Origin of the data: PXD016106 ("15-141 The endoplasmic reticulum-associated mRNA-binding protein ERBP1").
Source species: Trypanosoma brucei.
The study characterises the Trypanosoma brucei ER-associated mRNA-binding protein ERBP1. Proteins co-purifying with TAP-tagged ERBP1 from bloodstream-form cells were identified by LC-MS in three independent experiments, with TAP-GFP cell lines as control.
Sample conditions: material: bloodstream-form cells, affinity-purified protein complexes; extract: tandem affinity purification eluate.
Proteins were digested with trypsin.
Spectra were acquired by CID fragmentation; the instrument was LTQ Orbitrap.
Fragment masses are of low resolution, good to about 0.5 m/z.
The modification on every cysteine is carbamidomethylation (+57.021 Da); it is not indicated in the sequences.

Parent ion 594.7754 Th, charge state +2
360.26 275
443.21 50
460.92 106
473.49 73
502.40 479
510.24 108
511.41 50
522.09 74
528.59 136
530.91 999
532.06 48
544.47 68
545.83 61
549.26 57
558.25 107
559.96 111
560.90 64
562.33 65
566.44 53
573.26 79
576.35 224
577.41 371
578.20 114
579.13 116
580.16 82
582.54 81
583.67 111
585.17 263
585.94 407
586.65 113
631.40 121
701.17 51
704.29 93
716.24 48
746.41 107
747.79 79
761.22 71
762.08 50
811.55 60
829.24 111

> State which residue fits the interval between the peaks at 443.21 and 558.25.
With a residue mass of 115.03, aspartate (D) matches the gap of 115.04.

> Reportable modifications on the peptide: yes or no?
Negative.

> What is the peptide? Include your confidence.
- GAGPCDSALGQR | 99%

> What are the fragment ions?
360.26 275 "y3"
443.21 50 "b5"
460.92 106 "none"
473.49 73 "none"
502.40 479 "y9^2+"
510.24 108 "none"
511.41 50 "none"
522.09 74 "none"
528.59 136 "none"
530.91 999 "y10^2+"
532.06 48 "none"
544.47 68 "y5"
545.83 61 "none"
549.26 57 "none"
558.25 107 "b6"
559.96 111 "none"
560.90 64 "none"
562.33 65 "none"
566.44 53 "y11^2+"
573.26 79 "none"
576.35 224 "none"
577.41 371 "none"
578.20 114 "none"
579.13 116 "none"
580.16 82 "none"
582.54 81 "none"
583.67 111 "none"
585.17 263 "none"
585.94 407 "prec-H2O^2+"
586.65 113 "none"
631.40 121 "y6"
701.17 51 "none"
704.29 93 "none"
716.24 48 "b8"
746.41 107 "y7"
747.79 79 "none"
761.22 71 "none"
762.08 50 "none"
811.55 60 "none"
829.24 111 "none"